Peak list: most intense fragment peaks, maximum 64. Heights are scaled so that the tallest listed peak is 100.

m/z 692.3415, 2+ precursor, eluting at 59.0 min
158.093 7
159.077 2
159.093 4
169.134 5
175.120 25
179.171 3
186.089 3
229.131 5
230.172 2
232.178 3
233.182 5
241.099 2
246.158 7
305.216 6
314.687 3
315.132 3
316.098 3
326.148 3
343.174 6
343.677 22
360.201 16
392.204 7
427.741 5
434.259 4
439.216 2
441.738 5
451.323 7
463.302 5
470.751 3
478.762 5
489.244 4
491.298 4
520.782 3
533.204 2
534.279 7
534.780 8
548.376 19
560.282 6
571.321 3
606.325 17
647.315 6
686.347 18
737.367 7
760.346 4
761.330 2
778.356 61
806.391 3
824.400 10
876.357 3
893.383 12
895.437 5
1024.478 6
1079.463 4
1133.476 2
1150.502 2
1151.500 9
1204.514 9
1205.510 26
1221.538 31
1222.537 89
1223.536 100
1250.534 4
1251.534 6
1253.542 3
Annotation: [(158.093, "y1-NH3"), (159.093, "imm W"), (175.120, "y1"), (229.131, "y2-NH3"), (246.158, "y2"), (305.216, "cleaved tag"), (315.132, "internal AEN"), (343.174, "y3-NH3"), (360.201, "y3"), (463.302, "a1"), (489.244, "y4"), (491.298, "b1"), (560.282, "y5"), (606.325, "b2"), (647.315, "y6"), (737.367, "b3"), (760.346, "y7-H2O"), (761.330, "y7-NH3"), (778.356, "y7"), (806.391, "b4-H2O"), (824.400, "b4"), (876.357, "y8-NH3"), (893.383, "y8"), (895.437, "b5"), (1024.478, "b6")]
Call: [TMTpro]-WDMSAENAR (99%)
Mods: a TMTpro tag on the N-terminus; Intensity explained: 35%; Order taken from the database: none

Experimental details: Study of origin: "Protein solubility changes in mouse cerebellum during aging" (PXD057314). Species sampled: Mus musculus. The digestion used trypsin. These are HCD spectra acquired on Orbitrap Exploris 480.